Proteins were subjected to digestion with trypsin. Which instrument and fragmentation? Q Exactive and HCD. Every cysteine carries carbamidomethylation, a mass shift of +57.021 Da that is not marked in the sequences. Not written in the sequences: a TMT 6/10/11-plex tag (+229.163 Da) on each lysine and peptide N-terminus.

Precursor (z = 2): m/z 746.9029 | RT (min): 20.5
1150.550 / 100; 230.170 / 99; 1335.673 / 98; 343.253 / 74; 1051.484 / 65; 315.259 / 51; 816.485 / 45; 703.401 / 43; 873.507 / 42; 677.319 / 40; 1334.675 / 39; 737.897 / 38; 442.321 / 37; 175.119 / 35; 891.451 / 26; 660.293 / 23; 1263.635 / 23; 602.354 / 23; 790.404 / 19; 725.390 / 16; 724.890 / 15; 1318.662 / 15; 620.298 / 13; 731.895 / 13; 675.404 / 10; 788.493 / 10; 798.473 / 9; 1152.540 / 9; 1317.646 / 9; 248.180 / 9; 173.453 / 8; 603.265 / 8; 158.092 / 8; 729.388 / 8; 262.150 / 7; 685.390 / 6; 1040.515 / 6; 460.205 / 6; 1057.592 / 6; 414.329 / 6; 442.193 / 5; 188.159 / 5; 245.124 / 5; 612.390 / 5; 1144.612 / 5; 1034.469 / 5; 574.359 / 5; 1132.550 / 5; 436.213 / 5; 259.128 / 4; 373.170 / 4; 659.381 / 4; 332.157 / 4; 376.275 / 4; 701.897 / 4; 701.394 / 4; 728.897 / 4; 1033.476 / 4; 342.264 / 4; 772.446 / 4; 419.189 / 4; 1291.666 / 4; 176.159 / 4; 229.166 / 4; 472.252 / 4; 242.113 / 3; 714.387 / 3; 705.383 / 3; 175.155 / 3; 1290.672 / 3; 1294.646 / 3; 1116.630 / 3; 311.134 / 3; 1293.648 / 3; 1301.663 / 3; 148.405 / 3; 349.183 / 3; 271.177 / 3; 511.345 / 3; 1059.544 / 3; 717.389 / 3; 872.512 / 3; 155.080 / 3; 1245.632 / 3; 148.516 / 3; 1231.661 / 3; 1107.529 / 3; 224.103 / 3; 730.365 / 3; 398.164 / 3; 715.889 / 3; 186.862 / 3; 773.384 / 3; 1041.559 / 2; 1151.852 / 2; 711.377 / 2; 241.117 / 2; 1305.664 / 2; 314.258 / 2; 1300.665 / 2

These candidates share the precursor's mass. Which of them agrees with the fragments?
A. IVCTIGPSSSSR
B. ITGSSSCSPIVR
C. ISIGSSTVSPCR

A = IVCTIGPSSSSR. The b and y ions that match come to 19 for A, 4 for B and 4 for C.

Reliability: 99%
Peak assignments: {"155.08": "internal-GP", "158.09": "y_1-NH3", "175.12": "y_1", "224.10": "internal-GPS-H2O", "230.17": "intact tag", "242.11": "internal-GPS", "245.12": "y_2-NH3", "262.15": "y_2", "315.26": "a_1", "332.16": "y_3-NH3", "343.25": "b_1", "349.18": "y_3", "414.33": "a_2", "419.19": "y_4-NH3", "436.21": "y_4", "442.32": "b_2", "574.36": "a_3", "602.35": "b_3", "603.27": "y_6-NH3", "620.30": "y_6", "660.29": "y_7-NH3", "675.40": "a_4", "677.32": "y_7", "685.39": "b_4-H2O", "703.40": "b_4", "737.90": "precursor-H2O²⁺", "773.38": "y_8-NH3", "788.49": "a_5", "790.40": "y_8", "798.47": "b_5-H2O", "816.49": "b_5", "873.51": "b_6", "891.45": "y_9", "1033.48": "y_10-H2O", "1051.48": "y_10", "1057.59": "b_8", "1116.63": "a_9", "1132.55": "y_11-H2O", "1144.61": "b_9", "1150.55": "y_11", "1231.66": "b_10", "1300.67": "b_11-H2O", "1301.66": "b_11-H2O+i"}